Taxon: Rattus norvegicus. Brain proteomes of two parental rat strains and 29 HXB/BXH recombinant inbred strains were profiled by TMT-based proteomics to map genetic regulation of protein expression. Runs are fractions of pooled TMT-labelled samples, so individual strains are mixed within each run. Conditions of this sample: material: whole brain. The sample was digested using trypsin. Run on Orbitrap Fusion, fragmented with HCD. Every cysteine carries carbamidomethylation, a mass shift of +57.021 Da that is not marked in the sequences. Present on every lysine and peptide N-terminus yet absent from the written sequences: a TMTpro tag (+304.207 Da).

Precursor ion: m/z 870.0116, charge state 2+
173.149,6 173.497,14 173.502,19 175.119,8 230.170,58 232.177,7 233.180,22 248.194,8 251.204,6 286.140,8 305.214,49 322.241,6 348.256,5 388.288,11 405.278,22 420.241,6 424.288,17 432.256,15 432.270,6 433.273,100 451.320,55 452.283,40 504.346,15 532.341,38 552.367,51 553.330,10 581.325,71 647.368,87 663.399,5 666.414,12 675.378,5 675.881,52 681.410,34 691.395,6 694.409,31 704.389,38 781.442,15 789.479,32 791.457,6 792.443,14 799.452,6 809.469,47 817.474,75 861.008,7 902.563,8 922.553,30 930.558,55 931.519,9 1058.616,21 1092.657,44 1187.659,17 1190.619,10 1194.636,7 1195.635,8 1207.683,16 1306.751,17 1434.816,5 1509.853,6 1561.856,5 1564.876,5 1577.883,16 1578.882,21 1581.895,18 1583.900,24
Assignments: y_1 451.320, y_2 552.367, y_3 681.410, y_4 809.469, y_5 922.553, y_7 1092.657, y_8 1207.683, y_9 1306.751, b_1 433.273, b_2 532.341, b_3 647.368, b_4 704.389, b_5 817.474, b_6 930.558, b_7 1058.616, b_8 1187.659, y_3-H2O 663.399, y_4-H2O 791.457, y_4-NH3 792.443, a_1 405.278, a_2 504.346, a_5 789.479, a_6 902.563, parent-H2O++ 861.008, int. DGL 286.140, whole tag 305.214
Peptide call: QVDGLIQETK - firm
Modified residues: only the fixed ones
Monoisotopic mass: 1738.0122 Da
Precursor mass error: -2.0 ppm
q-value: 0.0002
Order taken from the database: none